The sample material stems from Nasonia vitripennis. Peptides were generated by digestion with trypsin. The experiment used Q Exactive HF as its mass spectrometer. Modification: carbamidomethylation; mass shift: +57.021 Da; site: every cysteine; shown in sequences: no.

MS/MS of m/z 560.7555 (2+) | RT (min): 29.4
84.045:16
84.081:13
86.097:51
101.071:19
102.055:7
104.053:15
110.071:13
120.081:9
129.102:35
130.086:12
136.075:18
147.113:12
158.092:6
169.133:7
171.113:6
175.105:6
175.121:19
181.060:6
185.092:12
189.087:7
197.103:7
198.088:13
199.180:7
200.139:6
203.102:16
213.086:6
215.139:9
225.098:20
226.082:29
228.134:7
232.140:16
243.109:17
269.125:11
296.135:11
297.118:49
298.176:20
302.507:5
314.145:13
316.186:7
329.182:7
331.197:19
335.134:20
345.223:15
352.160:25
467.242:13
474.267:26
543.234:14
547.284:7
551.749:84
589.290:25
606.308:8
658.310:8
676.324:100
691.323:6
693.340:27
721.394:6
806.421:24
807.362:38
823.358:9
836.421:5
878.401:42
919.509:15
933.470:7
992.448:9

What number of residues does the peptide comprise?
The peptide has 10 residues.

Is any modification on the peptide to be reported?
No modifications to list.

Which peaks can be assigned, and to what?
{"y(6)": 676.324, "parent-H2O 2+": 551.749, "imm L/I": 86.097, "b(3)-NH3": 297.118, "y(8)": 878.401, "y(7)": 807.362, "b(2)-NH3": 226.082, "y(4)": 474.267, "y(5)": 589.290, "b(2)-H2O": 225.098, "y(1)": 175.121, "a(1)": 101.071, "b(2)": 243.109, "imm E-H2O": 84.045, "y(2)": 232.140, "y(3)": 345.223, "imm M": 104.053, "b(3)": 314.145, "b(3)-H2O": 296.135, "y(9)": 992.448, "y(6)-H2O": 658.310, "imm E": 102.055, "y(1)-NH3": 158.092, "internal LG": 171.113}

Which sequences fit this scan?
QNAMSDELGR (99%)